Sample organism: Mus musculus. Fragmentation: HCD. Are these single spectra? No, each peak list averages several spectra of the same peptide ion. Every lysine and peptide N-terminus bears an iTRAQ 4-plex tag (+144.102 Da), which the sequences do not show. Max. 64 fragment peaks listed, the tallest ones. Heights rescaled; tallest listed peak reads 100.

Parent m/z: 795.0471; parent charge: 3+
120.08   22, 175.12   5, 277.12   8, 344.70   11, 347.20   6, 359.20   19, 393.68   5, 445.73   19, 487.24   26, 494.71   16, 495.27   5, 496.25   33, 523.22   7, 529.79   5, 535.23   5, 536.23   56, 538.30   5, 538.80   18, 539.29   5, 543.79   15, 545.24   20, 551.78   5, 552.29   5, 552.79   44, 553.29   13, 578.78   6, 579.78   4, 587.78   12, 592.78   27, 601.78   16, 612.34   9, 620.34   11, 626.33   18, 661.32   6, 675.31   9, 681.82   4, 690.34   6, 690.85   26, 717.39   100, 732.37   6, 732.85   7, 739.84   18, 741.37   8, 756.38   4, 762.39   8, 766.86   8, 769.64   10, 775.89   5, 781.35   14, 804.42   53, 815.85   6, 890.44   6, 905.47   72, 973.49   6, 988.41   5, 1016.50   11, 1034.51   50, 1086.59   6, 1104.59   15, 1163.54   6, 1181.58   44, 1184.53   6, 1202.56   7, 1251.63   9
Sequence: S[+79.9663]KSDSDTLFETSPSSVATR
Est. probability: 65%
Other candidates: SKS[+79.9663]DSDTLFETSPSSVATR (confidence 30%)
What each peak is, assuming the first: 120.08 [F immonium]; 175.12 [y1]; 277.12 [internal FE]; 344.70 [b4-H3PO4(2+)]; 347.20 [y3]; 359.20 [y7(2+)]; 393.68 [b4(2+)]; 445.73 [b6-H3PO4(2+)]; 494.71 [b6(2+)]; 496.25 [b7-H3PO4(2+)]; 536.23 [b7-H2O(2+)]; 545.24 [b7(2+)]; 552.79 [b8-H3PO4(2+)]; 553.29 [b8-H3PO4(2+) M+1]; 592.78 [b8-H2O(2+)]; 601.78 [b8(2+)]; 620.34 [y6]; 626.33 [b9-H3PO4(2+)]; 675.31 [b9(2+)]; 690.85 [b10-H3PO4(2+)]; 717.39 [y7]; 739.84 [b10(2+)]; 741.37 [b11-H3PO4(2+)]; 762.39 [p-H3PO4(3+)]; 781.35 [b11-H2O(2+)]; 804.42 [y8]; 890.44 [b6-H3PO4]; 905.47 [y9]; 988.41 [b6]; 1016.50 [y10-H2O]; 1034.51 [y10]; 1104.59 [b8-H3PO4]; 1181.58 [y11]; 1184.53 [b8-H2O]; 1202.56 [b8]; 1251.63 [b9-H3PO4]